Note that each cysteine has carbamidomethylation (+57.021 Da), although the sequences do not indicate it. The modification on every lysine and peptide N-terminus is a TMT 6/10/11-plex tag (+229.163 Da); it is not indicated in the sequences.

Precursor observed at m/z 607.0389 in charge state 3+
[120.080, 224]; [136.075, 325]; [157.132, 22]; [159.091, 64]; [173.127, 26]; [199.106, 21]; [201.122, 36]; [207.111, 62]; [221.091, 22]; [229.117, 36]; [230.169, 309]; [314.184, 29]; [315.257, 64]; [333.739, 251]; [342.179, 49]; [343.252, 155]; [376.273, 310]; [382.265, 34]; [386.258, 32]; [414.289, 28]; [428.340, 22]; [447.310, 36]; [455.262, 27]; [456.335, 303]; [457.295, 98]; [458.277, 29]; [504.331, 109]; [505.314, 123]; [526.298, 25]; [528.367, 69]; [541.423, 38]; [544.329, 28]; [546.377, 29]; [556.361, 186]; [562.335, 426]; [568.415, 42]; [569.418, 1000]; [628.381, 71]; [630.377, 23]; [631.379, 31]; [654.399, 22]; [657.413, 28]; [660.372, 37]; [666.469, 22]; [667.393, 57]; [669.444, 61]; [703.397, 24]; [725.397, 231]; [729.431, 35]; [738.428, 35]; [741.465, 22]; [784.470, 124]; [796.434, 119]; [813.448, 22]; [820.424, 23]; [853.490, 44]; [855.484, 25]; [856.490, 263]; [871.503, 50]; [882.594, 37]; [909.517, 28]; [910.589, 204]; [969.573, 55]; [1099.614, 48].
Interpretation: IIIPPFLAYGEK, 0.99
PTMs: only the fixed ones
Monoisotopic mass: 1818.1061 Da
Error: -6.2 ppm
Share of listed intensity explained: 64%
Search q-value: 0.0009
Measured neutral mass: 1818.095 Da
Fragment annotation: y1 = 376.27, y2 = 505.31, y3 = 562.34, y4 = 725.40, y5 = 796.43, y6 = 909.52, y6++ = 455.26, b1 = 343.25, b2 = 456.34, b3 = 569.42, b4 = 666.47, b6 = 910.59, y3-H2O = 544.33, a1 = 315.26, a2 = 428.34, a3 = 541.42, a6 = 882.59, int YG = 221.09, int PPF = 342.18, int PPFLA = 526.30, Imm-F = 120.08, Imm-Y = 136.08, cleaved tag = 230.17

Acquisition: Proteolysis was carried out with trypsin. Fragmentation mode: HCD.